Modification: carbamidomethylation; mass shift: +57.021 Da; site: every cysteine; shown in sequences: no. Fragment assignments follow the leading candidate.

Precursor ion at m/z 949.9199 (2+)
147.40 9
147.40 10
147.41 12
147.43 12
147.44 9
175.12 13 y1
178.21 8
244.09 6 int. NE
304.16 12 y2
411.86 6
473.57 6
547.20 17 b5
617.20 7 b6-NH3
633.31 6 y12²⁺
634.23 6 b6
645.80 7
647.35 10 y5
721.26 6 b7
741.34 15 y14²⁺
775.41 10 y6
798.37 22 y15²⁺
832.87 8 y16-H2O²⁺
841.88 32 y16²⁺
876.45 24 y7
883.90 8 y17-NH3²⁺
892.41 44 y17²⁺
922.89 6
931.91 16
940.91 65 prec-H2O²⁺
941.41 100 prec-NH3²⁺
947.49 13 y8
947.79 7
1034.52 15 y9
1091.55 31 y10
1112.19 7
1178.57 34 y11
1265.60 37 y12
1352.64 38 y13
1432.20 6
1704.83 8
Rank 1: DTSNESSSGSATQNTKER
Confidence in the match: 99%
Mods: none
Precursor error: +0.2 ppm
Neutral mass: 1897.825 Da
Order taken from the database: N14-K16

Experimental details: Experimental condition: run type: standard. Method used for fragmentation: HCD. Material: synthetic peptides.